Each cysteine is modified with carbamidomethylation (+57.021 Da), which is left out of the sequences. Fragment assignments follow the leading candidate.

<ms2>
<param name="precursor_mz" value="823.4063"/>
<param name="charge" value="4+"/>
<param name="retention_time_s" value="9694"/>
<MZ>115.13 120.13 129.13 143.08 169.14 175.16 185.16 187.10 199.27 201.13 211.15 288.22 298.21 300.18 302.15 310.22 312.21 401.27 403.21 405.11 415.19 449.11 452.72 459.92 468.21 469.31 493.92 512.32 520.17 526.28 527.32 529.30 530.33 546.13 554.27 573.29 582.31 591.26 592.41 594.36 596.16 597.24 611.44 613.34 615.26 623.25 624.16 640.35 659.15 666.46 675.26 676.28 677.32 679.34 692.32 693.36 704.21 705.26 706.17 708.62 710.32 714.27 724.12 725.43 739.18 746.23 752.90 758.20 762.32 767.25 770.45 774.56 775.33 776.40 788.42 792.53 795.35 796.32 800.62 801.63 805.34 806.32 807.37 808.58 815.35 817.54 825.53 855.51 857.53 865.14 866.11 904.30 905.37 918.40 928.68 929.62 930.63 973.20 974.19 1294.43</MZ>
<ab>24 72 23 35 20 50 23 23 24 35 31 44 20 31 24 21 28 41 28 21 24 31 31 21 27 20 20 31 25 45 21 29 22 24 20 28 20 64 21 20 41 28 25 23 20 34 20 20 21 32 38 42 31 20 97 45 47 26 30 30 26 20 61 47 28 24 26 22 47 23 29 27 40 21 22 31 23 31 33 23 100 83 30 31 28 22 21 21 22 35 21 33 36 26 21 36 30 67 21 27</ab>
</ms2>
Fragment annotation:
115.13 → a_2
120.13 → F immonium
143.08 → b_2
175.16 → y_1
201.13 → y_3++
288.22 → y_2
401.27 → y_3
403.21 → y_6++
405.11 → b_4
459.92 → y_7++
520.17 → b_5
529.30 → y_4
573.29 → b_6-H2O
591.26 → b_6
592.41 → b_6 M+1
611.44 → y_10++
692.32 → y_5
693.36 → y_5 M+1
704.21 → b_7
705.26 → b_7 M+1
775.33 → b_8
776.40 → b_8 M+1
788.42 → y_6-NH3
800.62 → y_13++
805.34 → y_6
865.14 → y_14++
904.30 → b_9
918.40 → y_7
929.62 → y_15++
973.20 → y_16++
1294.43 → y_22++
Interpretation: AAFDDAIAELDTLSEESYKDSTLIM(+31.99)QLLR 0.90
Elemental formula: C142H228N34O53S | Monoisotopic mass: 3289.5912 Da | Source protein: 14-3-3 protein epsilon (Ywhae, P62259) | Protein positions: 197-225 | Organism: Mus musculus | Residues the ladder does not order: F3-D4, L10-L13, S17-K19, D20-T22

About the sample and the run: Derived from Mus musculus. Immunoprecipitation of tagged baits from transfected human 293 cells; in-gel or FASP trypsin digestion; nanoLC on 50 cm EASY-Spray C18 column, 190 min gradient; Orbitrap Fusion Lumos DDA or Orbitrap Exploris 480 DIA; MaxQuant. Sample details: material: cells; treatment: bait: wild-type EGFP-ANKRD11. Digestion was done with trypsin. Fragmentation was carried out by HCD. The fragment scans are low resolution (about ±0.5 m/z).